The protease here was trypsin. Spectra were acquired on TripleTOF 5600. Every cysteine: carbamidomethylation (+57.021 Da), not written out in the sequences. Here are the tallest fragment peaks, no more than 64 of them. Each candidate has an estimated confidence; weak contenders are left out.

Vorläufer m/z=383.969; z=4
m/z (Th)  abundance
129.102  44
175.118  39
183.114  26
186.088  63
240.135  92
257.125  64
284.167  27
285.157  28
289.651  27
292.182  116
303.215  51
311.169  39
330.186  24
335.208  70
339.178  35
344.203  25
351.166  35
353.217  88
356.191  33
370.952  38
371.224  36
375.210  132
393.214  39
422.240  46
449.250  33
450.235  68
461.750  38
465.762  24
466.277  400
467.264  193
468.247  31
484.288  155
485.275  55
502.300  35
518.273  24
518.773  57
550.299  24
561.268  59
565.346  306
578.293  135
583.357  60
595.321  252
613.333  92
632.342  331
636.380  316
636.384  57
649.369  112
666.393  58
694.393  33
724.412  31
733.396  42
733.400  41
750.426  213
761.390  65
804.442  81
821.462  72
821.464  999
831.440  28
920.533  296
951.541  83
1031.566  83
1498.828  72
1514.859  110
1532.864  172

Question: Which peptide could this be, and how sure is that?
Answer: EKLNQVANAVYKR (0.99)

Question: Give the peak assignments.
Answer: 175.118 y1, 240.135 b2-H2O, 257.125 internal ANA, 285.157 internal VAN, 303.215 y2, 353.217 b3-H2O, 356.191 internal LNQ, 371.224 b3, 449.250 b8 2+, 466.277 y3, 467.264 b4-H2O, 468.247 b4-NH3, 484.288 internal KLNQ, 485.275 b4, 565.346 y4, 595.321 b5-H2O, 613.333 b5, 636.384 y5, 694.393 b6-H2O, 733.400 y6-NH3, 750.426 y6, 804.442 y7-NH3, 821.462 y7, 920.533 y8, 1031.566 y9-NH3, 1532.864 precursor

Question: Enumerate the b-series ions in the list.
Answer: b3, b4, b5 and b8.